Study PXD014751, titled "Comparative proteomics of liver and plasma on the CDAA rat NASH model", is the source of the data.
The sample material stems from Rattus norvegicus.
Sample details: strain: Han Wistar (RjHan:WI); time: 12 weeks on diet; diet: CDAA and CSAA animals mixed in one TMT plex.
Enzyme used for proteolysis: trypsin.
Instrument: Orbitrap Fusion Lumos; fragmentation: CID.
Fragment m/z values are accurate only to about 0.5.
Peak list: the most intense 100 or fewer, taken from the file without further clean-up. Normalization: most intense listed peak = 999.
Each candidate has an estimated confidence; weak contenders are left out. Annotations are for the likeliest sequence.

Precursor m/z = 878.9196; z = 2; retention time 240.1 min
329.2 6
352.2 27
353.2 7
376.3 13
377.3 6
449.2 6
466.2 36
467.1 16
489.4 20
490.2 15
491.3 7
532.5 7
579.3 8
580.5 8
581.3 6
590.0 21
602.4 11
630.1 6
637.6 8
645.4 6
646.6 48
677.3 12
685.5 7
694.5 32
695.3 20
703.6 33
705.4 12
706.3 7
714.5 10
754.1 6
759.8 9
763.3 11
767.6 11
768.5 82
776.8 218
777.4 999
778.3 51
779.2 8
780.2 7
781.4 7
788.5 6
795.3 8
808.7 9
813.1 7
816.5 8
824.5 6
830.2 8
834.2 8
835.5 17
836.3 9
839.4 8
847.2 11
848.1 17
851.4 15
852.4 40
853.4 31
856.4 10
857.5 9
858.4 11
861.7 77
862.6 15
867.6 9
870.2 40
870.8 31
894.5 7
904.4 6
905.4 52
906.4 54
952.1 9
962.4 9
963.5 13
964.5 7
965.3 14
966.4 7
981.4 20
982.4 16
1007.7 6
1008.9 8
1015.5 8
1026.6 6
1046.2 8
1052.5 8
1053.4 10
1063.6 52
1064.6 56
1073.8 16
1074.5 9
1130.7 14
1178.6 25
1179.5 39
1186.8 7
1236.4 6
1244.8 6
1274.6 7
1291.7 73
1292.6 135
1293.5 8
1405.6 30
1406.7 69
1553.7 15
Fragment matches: 352.2 -> y(2) +FW, 466.2 -> y(3) +N, 694.5 -> y(5) +DI, 852.4 -> y(7) +GT, 905.4 -> b(6), 1063.6 -> b(8) +GT, 1178.6 -> b(9) +D, 1291.7 -> b(10) +I, 1405.6 -> b(11) +N, 777.4 -> y(6)-18, 353.2 -> y(2) 13C, 467.1 -> y(3) 13C
Call: (tmt)-VFNDAEGTDINFW [99%]
Modified residues: a TMT 6/10/11-plex tag on the N-terminus; Formula: C78[13C]4H114N17[15N]O25; Matched intensity: 45%; Bond coverage: 5 of 12; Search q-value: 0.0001; Organism: Rattus norvegicus; Measured neutral mass: 1755.825 Da; Peptide ends: one end was not made by the enzyme